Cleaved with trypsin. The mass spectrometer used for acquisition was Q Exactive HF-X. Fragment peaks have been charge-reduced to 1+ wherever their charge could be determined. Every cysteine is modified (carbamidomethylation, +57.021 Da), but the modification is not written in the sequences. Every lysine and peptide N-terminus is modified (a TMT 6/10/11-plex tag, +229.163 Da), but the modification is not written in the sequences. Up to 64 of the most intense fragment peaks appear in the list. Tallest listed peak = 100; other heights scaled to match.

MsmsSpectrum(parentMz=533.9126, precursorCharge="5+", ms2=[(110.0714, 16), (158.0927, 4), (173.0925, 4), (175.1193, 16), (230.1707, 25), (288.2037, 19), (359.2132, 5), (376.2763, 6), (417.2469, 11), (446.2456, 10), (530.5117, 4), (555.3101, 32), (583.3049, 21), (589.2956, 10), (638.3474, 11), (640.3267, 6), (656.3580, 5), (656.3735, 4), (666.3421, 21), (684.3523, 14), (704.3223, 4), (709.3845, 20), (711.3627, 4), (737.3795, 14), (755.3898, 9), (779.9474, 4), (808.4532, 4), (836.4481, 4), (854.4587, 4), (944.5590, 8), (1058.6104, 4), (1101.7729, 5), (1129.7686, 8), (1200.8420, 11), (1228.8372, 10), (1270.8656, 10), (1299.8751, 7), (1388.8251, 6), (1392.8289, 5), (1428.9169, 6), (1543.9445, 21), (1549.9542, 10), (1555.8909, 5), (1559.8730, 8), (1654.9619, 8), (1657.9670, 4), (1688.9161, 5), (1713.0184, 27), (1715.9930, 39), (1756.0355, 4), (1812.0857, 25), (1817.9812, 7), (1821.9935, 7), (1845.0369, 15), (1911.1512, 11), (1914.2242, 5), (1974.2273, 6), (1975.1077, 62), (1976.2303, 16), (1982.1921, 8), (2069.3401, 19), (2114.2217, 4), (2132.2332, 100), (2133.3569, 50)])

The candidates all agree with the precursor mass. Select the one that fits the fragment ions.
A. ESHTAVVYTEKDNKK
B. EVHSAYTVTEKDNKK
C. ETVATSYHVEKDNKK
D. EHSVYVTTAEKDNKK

ESHTAVVYTEKDNKK (A).

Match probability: 0.99
What each peak is: a3 = 555.3101; y8 = 1713.0184; y9 = 1812.0857; cleaved tag = 230.1707; b4-H2O = 666.3421; b3 = 583.3049; Imm-H = 110.0714; b5-H2O = 737.3795; b4 = 684.3523; y10 = 1911.1512; b2 = 446.2456; y7 = 1549.9542; b5 = 755.3898; y11 = 1982.1921; y1 = 376.2763; b1 = 359.2132; a4 = 656.3580; b6-H2O = 836.4481; b6 = 854.4587; precursor-NH3^5 = 530.5117